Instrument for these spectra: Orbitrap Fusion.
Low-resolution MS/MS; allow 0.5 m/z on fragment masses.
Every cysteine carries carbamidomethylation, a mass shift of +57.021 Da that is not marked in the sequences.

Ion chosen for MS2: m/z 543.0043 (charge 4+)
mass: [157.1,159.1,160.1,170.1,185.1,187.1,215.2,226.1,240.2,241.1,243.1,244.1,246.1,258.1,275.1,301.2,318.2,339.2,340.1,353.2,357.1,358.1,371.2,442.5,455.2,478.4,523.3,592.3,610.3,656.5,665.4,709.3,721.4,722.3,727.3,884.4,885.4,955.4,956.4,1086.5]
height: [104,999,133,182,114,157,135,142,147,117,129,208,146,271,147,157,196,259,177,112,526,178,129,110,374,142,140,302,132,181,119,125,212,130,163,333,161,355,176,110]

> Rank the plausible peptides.
QEVPSWLENMAYEHHYK[Label:13C(6)15N(2)] (prob. 99%)

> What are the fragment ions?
{"W immonium": 159.1, "b2": 258.1, "y2-NH3": 301.2, "y2": 318.2, "b3-H2O": 339.2, "b3": 357.1, "b3 13C": 358.1, "y3": 455.2, "y7 2+": 478.4, "b5-H2O": 523.3, "y4": 592.3, "y10 2+": 665.4, "b6-H2O": 709.3, "y5": 721.4, "y5 13C": 722.3, "b6": 727.3, "y6": 884.4, "y6 13C": 885.4, "y7": 955.4, "y8": 1086.5}